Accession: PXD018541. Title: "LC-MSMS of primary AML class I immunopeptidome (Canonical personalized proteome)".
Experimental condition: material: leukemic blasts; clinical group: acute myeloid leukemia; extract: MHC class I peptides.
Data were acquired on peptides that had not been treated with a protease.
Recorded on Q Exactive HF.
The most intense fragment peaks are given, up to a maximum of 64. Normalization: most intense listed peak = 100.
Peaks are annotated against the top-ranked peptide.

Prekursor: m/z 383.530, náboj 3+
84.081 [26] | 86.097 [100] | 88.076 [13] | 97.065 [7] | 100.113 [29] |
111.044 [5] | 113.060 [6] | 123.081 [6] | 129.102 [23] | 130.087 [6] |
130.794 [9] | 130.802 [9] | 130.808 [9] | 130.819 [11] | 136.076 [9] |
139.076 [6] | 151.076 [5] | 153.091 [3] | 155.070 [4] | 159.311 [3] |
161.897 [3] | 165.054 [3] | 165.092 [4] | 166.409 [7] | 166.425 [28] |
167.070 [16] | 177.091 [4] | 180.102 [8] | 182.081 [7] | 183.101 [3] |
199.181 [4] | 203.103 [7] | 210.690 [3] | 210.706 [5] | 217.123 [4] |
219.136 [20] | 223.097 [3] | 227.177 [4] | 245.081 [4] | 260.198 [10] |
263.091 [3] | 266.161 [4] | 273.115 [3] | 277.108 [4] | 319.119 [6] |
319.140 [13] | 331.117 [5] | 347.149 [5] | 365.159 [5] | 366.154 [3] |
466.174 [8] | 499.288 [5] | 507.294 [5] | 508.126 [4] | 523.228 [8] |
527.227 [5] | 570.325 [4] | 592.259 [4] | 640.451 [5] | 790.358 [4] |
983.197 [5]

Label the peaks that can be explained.
mz,ion
84.081,imm. K-NH3
86.097,imm. L/I
136.076,imm. Y
182.081,y1
319.140,y2
466.174,y3
499.288,b4
570.325,b5

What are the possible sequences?
- KLQEALM(ox)HY, near certain, 99%

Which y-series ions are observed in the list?
y1, y2 and y3.

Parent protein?
UDP-N-acetylglucosamine--peptide N-acetylglucosaminyltransferase 110 kDa subunit (OGT, O15294), residues 376 to 384.

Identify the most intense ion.
The ion imm. L/I accounts for m/z 86.097: the immonium ion of leucine or isoleucine.

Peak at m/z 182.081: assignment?
The ion y1 accounts for m/z 182.081: the last residue (Y), charge 1+.